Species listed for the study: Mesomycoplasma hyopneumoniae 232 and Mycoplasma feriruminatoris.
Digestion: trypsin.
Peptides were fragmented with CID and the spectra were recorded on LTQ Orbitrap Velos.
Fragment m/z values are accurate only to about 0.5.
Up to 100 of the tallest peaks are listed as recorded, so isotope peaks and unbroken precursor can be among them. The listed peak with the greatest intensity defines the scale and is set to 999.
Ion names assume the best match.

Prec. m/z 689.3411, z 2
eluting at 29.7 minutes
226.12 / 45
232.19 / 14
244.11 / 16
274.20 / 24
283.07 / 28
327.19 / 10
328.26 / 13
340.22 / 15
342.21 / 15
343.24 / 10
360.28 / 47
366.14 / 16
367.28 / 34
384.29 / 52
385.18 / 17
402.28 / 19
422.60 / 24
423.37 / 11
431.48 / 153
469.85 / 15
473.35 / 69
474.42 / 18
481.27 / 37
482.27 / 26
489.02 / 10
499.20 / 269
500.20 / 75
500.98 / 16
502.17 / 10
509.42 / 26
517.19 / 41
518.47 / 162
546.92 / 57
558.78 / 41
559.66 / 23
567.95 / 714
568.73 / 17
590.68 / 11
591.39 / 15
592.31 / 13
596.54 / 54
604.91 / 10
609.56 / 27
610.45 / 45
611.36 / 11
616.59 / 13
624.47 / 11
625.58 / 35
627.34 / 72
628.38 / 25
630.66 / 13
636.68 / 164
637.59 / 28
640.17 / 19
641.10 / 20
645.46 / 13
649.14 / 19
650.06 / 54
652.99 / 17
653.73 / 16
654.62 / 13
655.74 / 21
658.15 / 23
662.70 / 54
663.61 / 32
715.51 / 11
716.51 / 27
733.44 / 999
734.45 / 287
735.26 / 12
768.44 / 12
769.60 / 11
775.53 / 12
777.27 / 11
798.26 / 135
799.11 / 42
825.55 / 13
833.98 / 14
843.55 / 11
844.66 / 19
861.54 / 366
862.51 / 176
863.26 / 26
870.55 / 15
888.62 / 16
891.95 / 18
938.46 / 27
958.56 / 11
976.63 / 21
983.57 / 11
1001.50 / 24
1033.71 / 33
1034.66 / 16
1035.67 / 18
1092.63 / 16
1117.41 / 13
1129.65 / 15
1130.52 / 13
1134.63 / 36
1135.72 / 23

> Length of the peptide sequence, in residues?
Length: 12 residues.

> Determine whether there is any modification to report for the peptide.
Modifications to report: none.

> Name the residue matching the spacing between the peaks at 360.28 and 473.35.
The spacing of 113.07 matches leucine or isoleucine (L/I), whose residue mass is 113.08.

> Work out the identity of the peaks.
226.12 → b2-H2O+
360.28 → y3+
367.28 → y6++
384.29 → b4-H2O+
431.48 → y7++
473.35 → y4+
474.42 → y4+ isotope
499.20 → b5-H2O+
517.19 → b5+
567.95 → y10++
627.34 → b6-H2O+
716.51 → y6-NH3+
733.44 → y6+
734.45 → y6+ isotope
861.54 → y7+
862.51 → y7+ isotope
976.63 → y8+
1001.50 → b9-NH3+
1033.71 → y9+
1034.66 → y9+ isotope
1134.63 → y10+
1135.72 → y10+ isotope

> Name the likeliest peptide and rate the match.
QDTGDKPYLQGR, high

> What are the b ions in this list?
b5.

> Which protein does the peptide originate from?
P110 membrane protein (p110, Q600G1, Mesomycoplasma hyopneumoniae), residues 1075 to 1086.

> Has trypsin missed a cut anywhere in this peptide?
Count: 0.

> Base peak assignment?
The ion observed at m/z 733.44 is y6+. It represents the last 6 residues (PYLQGR), charge 1+.